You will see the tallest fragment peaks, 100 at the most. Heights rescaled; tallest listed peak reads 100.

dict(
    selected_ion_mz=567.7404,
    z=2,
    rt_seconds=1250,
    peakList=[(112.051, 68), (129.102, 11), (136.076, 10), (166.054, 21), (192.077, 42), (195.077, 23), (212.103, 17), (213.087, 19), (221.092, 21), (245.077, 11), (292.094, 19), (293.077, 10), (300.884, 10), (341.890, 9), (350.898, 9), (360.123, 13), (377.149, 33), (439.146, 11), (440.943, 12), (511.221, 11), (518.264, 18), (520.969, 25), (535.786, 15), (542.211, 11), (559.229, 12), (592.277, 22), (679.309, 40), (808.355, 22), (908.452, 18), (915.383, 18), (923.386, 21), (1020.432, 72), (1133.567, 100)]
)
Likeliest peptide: NPDESSKPNM[+15.9949] (99%)
PTMs: oxidation on M10 | Share of listed intensity explained: 40% | From protein: Fibrinogen gamma chain (FGG, P02679) | Species: Homo sapiens
Peak annotations:
y9	1020.432
y6	679.309
y3	377.149
b2-NH3	195.077
y7	808.355
y5	592.277
y1	166.054
y8	923.386
b2	212.103
y3-NH3	360.123
prec-NH3++	559.229
b4-NH3	439.146

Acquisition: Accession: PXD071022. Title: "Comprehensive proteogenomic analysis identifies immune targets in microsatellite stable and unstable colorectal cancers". Source species: Homo sapiens. Sample conditions: material: primary tumor tissue (rectum); clinical group: rectum adenocarcinoma; extract: HLA class I peptides (W6/32 immunoprecipitation). Sample preparation did not include digestion with a protease. Note that the instrument was Orbitrap Ascend.